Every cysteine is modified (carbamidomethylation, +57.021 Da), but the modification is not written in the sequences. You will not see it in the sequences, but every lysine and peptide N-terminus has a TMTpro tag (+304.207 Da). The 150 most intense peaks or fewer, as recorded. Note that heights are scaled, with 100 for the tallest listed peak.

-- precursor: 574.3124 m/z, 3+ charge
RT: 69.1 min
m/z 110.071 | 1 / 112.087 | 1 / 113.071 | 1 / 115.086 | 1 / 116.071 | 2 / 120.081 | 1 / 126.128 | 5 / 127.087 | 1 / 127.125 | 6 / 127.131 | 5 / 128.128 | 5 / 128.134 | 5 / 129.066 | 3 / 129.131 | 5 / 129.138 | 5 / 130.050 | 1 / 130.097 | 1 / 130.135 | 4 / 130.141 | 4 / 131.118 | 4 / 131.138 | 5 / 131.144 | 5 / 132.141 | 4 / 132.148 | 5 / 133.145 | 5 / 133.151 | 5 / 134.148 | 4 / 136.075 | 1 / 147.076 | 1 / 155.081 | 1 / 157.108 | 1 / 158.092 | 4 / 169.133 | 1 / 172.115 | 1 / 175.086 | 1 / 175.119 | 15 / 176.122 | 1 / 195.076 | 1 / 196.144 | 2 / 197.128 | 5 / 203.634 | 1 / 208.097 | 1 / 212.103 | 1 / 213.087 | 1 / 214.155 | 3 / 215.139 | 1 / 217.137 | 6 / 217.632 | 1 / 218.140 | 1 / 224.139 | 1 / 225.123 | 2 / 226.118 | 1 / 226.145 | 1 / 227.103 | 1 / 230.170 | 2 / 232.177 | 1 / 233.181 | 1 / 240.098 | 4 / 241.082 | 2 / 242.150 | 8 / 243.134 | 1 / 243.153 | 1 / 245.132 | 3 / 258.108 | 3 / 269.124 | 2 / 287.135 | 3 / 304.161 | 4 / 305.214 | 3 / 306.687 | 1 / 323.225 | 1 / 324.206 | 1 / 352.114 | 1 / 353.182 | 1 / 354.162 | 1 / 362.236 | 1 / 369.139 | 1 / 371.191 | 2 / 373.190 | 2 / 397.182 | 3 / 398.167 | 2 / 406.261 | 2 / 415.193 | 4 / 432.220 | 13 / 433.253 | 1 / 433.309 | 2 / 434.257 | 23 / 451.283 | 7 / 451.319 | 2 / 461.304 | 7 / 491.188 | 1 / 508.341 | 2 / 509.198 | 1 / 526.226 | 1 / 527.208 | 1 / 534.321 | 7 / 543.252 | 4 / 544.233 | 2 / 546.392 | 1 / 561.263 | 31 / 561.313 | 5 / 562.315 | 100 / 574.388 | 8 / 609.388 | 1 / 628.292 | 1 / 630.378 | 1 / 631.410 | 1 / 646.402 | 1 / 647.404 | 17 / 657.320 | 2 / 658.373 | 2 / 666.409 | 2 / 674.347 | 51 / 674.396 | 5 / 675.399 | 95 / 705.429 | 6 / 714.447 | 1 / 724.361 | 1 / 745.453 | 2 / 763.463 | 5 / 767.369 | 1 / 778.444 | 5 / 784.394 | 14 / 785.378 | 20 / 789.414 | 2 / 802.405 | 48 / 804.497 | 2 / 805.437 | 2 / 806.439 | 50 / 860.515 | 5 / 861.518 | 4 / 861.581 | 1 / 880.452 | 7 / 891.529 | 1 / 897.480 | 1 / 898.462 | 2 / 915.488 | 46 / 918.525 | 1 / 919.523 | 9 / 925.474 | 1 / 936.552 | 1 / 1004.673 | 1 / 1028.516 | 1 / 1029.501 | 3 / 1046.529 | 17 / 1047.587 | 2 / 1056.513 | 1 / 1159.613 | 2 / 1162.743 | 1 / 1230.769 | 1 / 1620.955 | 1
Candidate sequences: {"EQIMLQIEQER": "99%"}
Modifications: only the fixed ones | Elemental formula: C67[13C]7H126N18[15N]2O24S | Monoisotopic mass: 1719.9150 Da | Error: +0.2 ppm | Explained intensity: 84% | Bond coverage: 10 of 10 | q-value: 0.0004 | Protein match: MAP7 domain-containing protein 2 (Map7d2, D4A4L4) | Residues: 558-568 | Precursor neutral mass: 1719.915 Da
Ion assignments: {"175.12": "y1", "304.16": "y2", "432.22": "y3", "561.26": "y4", "674.35": "y5", "802.41": "y6", "915.49": "y7", "1046.53": "y8", "1159.61": "y9", "434.26": "b1", "562.32": "b2", "675.40": "b3", "806.44": "b4", "919.52": "b5", "1047.59": "b6", "157.11": "y1-H2O", "158.09": "y1-NH3", "287.14": "y2-NH3", "415.19": "y3-NH3", "543.25": "y4-H2O", "544.23": "y4-NH3", "657.32": "y5-NH3", "784.39": "y6-H2O", "785.38": "y6-NH3", "897.48": "y7-H2O", "898.46": "y7-NH3", "1028.52": "y8-H2O", "1029.50": "y8-NH3", "658.37": "b3-NH3", "789.41": "b4-NH3", "406.26": "a1", "534.32": "a2", "647.40": "a3", "778.44": "a4", "891.53": "a5", "214.16": "internal QI-CO", "215.14": "internal IE-CO", "217.14": "internal IM-CO", "225.12": "internal IE-H2O", "240.10": "internal EQ-H2O", "242.15": "internal QI", "243.13": "internal IE", "245.13": "internal IM", "258.11": "internal EQ", "353.18": "internal QIE-H2O", "371.19": "internal QIE", "373.19": "internal QIM", "112.09": "imm. R-NH3", "305.21": "cleaved tag", "126.13": "reporter", "127.13": "reporter", "127.13": "reporter", "128.13": "reporter", "128.13": "reporter", "129.13": "reporter", "129.14": "reporter", "130.14": "reporter", "130.14": "reporter", "131.14": "reporter", "131.14": "reporter", "132.14": "reporter", "132.15": "reporter", "133.15": "reporter", "133.15": "reporter", "134.15": "reporter", "176.12": "y1 iso1", "218.14": "internal IM-CO iso1", "243.15": "internal QI iso1"}
Another precursor seems to contribute: GVLMVGPPGTGK, charge 3, m/z 574.35; its peaks: y1 451.32, b2 461.30, y2 508.34, b3 574.39, y3 609.39, y4 666.41, b4 705.43, y5 763.46, b5 804.50, y6 860.52, b6 861.52

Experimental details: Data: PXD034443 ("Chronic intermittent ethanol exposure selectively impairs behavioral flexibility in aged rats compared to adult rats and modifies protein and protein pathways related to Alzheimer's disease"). Sample source (organism): Rattus norvegicus. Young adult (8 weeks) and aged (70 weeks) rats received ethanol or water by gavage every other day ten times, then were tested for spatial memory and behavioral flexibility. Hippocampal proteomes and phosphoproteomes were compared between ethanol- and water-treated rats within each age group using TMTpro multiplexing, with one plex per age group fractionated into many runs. Enzyme: trypsin. MS instrument: Q Exactive HF.